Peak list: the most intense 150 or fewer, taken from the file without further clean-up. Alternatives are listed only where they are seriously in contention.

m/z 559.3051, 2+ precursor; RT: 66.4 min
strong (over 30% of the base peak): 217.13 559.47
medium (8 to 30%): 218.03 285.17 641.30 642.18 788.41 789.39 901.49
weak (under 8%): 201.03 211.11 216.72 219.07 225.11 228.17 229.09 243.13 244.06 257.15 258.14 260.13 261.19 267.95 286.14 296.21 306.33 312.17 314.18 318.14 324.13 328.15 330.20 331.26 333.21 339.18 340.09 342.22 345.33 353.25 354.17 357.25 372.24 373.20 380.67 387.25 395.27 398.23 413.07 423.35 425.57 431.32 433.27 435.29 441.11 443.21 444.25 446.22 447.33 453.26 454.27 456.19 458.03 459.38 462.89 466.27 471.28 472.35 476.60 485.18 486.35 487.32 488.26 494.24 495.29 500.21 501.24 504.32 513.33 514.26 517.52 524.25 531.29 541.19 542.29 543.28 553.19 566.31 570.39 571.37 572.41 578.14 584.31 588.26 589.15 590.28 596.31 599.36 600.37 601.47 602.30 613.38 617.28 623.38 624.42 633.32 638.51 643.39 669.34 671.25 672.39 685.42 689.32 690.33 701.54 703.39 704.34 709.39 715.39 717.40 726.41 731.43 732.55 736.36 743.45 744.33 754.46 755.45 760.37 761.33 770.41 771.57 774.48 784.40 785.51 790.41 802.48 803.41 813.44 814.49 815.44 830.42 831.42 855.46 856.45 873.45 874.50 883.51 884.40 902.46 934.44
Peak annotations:
mz,ion
217.13,y2
285.17,b2
330.20,y3
354.17,b3-H2O
372.24,b3
443.21,a4
453.26,b4-H2O
454.27,b4-H2O 13C
471.28,b4
472.35,b4 13C
542.29,a5
570.39,b5
571.37,b5 13C
613.38,a6
623.38,b6-H2O
641.30,b6
642.18,b6 13C
760.37,a7
770.41,b7-H2O
771.57,b7-H2O 13C
788.41,b7
789.39,b7 13C
883.51,b8-H2O
884.40,b8-H2O 13C
901.49,b8
Candidates: {"FHSVVAFLPT": 0.99}
Modifications: none; Chemical formula: C55H80N12O13; Monoisotopic mass: 1116.5968 Da; Precursor mass error: -1.0 ppm; Share of listed intensity explained: 50%; Termini: one end was not made by the enzyme

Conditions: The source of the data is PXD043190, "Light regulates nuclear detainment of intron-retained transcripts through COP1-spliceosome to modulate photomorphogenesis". The sample was obtained from Arabidopsis thaliana. Recorded for this sample: genotype: DCS6 overexpression (YFP tag); treatment: immunoprecipitation bait DCS6 (YFP tag). The peptides come from proteins digested with trypsin. Peptides were fragmented with HCD and the spectra were recorded on Orbitrap Fusion. Low-resolution MS/MS; allow 0.5 m/z on fragment masses.